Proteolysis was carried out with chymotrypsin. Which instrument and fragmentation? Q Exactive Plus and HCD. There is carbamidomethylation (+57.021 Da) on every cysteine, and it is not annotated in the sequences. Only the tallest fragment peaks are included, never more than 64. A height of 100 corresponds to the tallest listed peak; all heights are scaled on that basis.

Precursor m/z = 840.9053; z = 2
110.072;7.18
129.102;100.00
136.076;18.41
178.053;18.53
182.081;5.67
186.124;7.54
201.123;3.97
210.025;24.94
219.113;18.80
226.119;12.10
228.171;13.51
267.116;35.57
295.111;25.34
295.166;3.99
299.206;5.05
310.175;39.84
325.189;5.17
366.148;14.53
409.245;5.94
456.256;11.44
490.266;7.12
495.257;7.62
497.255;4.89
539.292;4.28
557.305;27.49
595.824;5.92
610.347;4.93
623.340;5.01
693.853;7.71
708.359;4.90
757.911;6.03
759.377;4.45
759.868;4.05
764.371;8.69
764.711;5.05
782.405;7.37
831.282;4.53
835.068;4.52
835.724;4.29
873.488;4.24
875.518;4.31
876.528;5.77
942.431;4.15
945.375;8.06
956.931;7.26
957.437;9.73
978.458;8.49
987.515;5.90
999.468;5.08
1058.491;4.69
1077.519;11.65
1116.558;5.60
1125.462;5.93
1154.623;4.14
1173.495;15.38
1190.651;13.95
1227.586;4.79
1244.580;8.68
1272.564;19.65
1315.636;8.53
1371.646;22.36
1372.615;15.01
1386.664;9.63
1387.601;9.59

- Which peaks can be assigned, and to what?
  y1 +Y (182.08), y2 +K (310.18), y3 +V (409.25), y5 +DV (623.34), y7 +HI (873.49), y8 +N (987.52), y9 +E (1116.56), y12 2+ +AAQ (693.85), y13 2+ +M (759.38), b2 +YM (295.11), b3 +A (366.15), b8 (945.38), b9 +I (1058.49), b10 +D (1173.50), b11 +V (1272.56), b12 +V (1371.65), y10-NH3 (1227.59), a2 (267.12), a11 (1244.58), imm H (110.07), imm Y (136.08)

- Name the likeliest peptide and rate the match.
  YMAAQENHIDVVKY, 99%

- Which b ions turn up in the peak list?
  b2, b3, b8, b9, b10, b11 and b12.

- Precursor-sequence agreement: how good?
  Calculation gives m/z 840.9061, hence an error of -1.0 ppm.

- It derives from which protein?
  Ankyrin-2 (ANK2, Q01484), residues 135 to 148.